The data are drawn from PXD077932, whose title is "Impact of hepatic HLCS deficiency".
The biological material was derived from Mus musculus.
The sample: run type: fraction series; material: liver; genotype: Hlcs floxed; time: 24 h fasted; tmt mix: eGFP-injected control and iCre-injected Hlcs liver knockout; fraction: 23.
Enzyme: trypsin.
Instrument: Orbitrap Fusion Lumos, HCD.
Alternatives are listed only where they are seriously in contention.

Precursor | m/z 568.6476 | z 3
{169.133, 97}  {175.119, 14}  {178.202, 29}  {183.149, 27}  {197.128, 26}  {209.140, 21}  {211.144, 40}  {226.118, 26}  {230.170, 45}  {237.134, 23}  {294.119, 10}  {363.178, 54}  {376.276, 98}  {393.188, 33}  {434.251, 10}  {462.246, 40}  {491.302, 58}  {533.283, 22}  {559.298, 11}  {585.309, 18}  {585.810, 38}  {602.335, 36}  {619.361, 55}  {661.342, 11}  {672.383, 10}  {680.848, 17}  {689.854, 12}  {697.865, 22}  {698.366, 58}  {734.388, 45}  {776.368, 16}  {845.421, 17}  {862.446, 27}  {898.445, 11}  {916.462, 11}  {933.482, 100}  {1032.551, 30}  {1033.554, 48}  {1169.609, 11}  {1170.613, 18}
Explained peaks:
y_1: 376.276
y_2: 491.302
y_3: 619.361
y_4: 734.388
y_5: 862.446
y_6: 933.482
y_7: 1032.551
y_8: 1169.609
y_8++: 585.309
y_10++: 697.865
b_2: 211.144
b_6: 672.383
y_3-NH3: 602.335
y_5-NH3: 845.421
y_6-NH3: 916.462
a_2: 183.149
int(PV-CO): 169.133
int(PV): 197.128
int(HV-CO): 209.140
int(PQ): 226.118
int(HV): 237.134
int(PQH): 363.178
int(VPQH): 462.246
int(PQHVA): 533.283
int(PVPQH): 559.298
int(PQHVAQ): 661.342
cleaved tag: 230.170
Assignment: IPVPQHVAQDQDK(tmt)
P(correct): 0.99
PTMs: a TMT 6/10/11-plex tag on K13
Molecular formula: C72[13C]4H123N20[15N]O23
Calculated monoisotopic mass: 1702.9205 Da
Error: +0.3 ppm
Backbone bonds with an ion: 10 of 12
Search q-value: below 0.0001
Measured neutral mass: 1702.921 Da
Residues the ladder does not order: I1-P2, P4-Q5